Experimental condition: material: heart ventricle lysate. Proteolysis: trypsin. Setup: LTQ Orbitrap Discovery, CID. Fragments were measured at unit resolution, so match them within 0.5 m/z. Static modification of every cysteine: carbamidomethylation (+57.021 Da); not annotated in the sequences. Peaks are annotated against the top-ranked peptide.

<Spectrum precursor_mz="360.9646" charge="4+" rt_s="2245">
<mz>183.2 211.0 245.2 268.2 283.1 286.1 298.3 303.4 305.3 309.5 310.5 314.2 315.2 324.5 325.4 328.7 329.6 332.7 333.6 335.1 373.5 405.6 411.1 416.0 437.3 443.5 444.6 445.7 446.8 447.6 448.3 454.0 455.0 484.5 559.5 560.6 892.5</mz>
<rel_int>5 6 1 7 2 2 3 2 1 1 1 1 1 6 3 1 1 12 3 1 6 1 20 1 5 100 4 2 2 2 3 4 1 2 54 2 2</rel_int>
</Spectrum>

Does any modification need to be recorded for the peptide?
The answer is no.

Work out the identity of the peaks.
183.2 a2 | 268.2 y4++ | 298.3 y7+++ | 324.5 b3 | 373.5 y9+++ | 411.1 y10+++ | 443.5 y11+++ | 446.8 y7++ | 454.0 b8++ | 559.5 y9++ | 892.5 y7

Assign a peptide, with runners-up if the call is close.
1. LPIPKLEDTMKR: confident

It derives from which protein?
Carnitine O-palmitoyltransferase 2, mitochondrial (Cpt2, P52825), residues 52 to 63.